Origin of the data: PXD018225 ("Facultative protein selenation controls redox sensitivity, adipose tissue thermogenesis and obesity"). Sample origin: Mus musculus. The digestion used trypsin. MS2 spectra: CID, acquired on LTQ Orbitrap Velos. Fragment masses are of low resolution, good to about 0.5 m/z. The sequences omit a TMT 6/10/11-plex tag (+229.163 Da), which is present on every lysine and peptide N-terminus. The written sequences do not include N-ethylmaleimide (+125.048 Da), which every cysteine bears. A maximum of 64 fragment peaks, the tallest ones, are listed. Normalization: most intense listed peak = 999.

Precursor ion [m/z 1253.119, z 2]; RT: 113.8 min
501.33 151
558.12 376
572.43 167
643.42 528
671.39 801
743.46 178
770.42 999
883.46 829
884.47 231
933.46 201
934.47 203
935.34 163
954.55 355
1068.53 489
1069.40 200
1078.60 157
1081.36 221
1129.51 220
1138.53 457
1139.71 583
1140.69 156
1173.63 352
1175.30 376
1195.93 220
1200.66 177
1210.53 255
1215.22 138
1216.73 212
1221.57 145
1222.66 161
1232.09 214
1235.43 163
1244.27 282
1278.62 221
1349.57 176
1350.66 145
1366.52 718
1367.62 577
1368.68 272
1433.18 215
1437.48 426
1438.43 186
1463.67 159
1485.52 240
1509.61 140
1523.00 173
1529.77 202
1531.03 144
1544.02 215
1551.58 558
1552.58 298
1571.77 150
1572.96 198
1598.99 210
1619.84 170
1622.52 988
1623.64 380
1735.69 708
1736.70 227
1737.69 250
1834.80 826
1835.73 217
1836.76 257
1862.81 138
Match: DVGGIVLANACGPCIGQWD(-18.01)R 80% or something unlisted 20%
Ion assignments: b3 (501.33), b4 (558.12), y5 or a5 (643.42), b5 (671.39), b6 (770.42), b7 (883.46), b7 iso1 (884.47), b8 (954.55), b9 (1068.53), b9 iso1 (1069.40), y8 (1081.36), y9 (1138.53), b10 (1139.71), b10 iso1 (1140.69), precursor-H2O++ (1244.27), b11-H2O or y10-NH3 (1349.57), y10 (1366.52), y11 (1437.48), y11 iso1 (1438.43), y12 (1551.58), y12 iso1 (1552.58), y13 (1622.52), y13 iso1 (1623.64), y14 (1735.69), y14 iso1 (1736.70), y15 (1834.80), y15 iso1 (1835.73), b15 (1862.81)